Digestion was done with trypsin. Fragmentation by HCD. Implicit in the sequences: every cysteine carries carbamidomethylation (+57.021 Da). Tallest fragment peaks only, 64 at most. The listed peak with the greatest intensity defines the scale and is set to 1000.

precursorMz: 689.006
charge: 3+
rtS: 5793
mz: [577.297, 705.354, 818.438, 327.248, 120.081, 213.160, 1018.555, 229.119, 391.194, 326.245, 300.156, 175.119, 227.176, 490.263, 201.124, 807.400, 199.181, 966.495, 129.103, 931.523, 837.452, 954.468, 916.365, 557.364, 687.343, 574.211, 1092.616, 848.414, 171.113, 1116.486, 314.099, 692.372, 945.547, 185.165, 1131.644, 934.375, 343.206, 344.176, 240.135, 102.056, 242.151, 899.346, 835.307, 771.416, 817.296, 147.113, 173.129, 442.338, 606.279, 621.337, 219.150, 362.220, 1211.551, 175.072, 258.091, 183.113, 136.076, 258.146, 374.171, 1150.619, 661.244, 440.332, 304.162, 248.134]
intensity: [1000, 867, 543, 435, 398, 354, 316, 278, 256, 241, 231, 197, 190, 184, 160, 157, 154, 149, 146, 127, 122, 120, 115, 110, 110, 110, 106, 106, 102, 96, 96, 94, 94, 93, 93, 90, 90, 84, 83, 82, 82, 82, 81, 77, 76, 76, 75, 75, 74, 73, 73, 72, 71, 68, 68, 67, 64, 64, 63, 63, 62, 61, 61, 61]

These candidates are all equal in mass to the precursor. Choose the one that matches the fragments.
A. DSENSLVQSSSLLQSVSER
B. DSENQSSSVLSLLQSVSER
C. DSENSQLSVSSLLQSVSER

Best fit: B
Counting the matched b and y ions gives 9 for A, 14 for B and 10 for C.

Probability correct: 99%
Marked peaks:
175.119  y1
304.162  y2
391.194  y3
490.263  y4
577.297  y5
705.354  y6
818.438  y7
931.523  y8
1018.555  y9
1131.644  y10
574.211  b5
661.244  b6
835.307  b8
934.375  b9
374.171  y3-NH3
687.343  y6-H2O
344.176  y6-H2O++
966.495  y18-H2O++
314.099  b3-H2O
817.296  b8-H2O
916.365  b9-H2O
1116.486  b11-H2O
175.072  a2
173.129  internal LS-CO
183.113  internal LS-H2O
185.165  internal VL-CO
199.181  internal LL-CO
201.124  internal LS
213.160  internal VL
227.176  internal LL
242.151  internal LQ
102.056  Imm-E
Probable co-eluting peptide: FVTTEFEPCFDAADFIR (3+), giving y5 621.337, y6 692.372, y7 807.400, y8 954.468, y10 1211.551